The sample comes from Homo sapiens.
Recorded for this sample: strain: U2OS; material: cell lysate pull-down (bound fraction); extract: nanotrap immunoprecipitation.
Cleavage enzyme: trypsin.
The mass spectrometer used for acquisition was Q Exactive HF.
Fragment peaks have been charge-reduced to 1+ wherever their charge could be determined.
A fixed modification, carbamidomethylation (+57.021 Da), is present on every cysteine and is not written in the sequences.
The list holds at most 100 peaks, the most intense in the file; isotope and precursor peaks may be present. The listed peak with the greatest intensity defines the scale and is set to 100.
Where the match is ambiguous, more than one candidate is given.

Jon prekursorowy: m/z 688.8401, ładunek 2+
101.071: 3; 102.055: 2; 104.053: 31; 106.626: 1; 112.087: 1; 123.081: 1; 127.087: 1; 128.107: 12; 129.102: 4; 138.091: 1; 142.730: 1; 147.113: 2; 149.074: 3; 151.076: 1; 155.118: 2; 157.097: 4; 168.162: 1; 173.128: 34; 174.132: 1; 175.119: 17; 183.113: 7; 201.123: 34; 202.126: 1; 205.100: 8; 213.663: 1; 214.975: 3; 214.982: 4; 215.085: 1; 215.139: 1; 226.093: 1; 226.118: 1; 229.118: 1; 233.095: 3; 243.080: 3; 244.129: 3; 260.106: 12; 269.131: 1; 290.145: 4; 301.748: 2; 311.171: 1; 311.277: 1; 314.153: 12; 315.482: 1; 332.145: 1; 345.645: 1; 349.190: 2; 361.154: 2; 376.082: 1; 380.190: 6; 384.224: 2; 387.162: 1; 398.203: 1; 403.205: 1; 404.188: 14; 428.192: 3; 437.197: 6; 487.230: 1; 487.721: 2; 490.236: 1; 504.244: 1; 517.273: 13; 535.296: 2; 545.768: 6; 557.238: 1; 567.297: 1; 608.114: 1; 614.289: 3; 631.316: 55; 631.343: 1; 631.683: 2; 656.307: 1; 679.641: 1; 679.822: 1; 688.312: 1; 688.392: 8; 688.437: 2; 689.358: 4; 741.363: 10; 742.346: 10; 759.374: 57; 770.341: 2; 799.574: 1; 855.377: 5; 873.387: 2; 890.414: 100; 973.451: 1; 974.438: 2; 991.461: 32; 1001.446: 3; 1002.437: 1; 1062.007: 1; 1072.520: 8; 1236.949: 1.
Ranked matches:
* EKQTMQNLNDR (90%)
PTMs: none | Elemental formula: C54H93N19O21S | Mass error: +10.3 ppm | Bonds covered: 8 of 10 | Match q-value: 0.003 | Organism: Homo sapiens | Specificity: one end was not made by the enzyme | Order not fixed by the main ion series: E1-Q3
Interpreted peaks: y7 (890.414); y6 (759.374); y5 (631.316); y8 (991.461); Imm-M (104.053); y1 (175.119); y3 (404.188); y4 (517.273); internal MQ (260.106); y6-H2O (741.363); y6-NH3 (742.346); internal TM-CO (205.100); y7-NH3^2+ (437.197); y6^2+ (380.190); y2 (290.145); internal TM (233.095); Imm-Q (101.071); y5-NH3 (614.289); y7-NH3 (873.387); y8-NH3 (974.438); internal QTM (361.154); y8-NH3^2+ (487.721); a1 (102.055); Imm-R-NH3 (112.087); y8-H2O (973.451); y8-H2O^2+ (487.230); precursor-H2O^2+ (679.822); y3-NH3 (387.162); internal TM-H2O (215.085)